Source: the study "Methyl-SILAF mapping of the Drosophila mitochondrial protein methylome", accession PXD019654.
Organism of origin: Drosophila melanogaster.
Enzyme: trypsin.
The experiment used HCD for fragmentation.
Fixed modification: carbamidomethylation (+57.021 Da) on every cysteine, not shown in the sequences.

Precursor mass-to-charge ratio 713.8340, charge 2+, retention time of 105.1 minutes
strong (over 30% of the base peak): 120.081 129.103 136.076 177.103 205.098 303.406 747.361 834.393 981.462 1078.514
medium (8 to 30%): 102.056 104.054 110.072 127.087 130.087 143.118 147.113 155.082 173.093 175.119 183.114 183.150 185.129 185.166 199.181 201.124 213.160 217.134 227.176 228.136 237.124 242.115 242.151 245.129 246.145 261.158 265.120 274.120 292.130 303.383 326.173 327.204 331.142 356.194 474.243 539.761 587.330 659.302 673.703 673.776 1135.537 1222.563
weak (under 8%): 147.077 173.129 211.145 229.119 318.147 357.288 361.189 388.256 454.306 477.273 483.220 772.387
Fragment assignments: 175.119 y1, 474.243 y4, 587.330 y5, 747.361 y6, 834.393 y7, 981.462 y8, 1078.514 y9, 539.761 y9²⁺, 1135.537 y10, 1222.563 y11, 205.098 b2, 292.130 b3, 274.120 b3-H2O, 331.142 b4-H2O, 177.103 a2, 127.087 int(GP-CO), 155.082 int(GP), 217.134 int(PF-CO), 228.136 int(LN), 242.115 int(SGP), 245.129 int(PF), 120.081 imm(F)
Assignment: GFSGPFSCLNNAR
Probability correct: 99%
Mods: only the fixed ones
Chemical formula: C61H91N19O19S
Calculated monoisotopic mass: 1425.6459 Da
Share of listed intensity explained: 53%
Backbone bonds with an ion: 9 of 12
Organism: Drosophila melanogaster
Measured neutral mass: 1425.653 Da
Order not shown by the fragments: G1-F2, N10-A12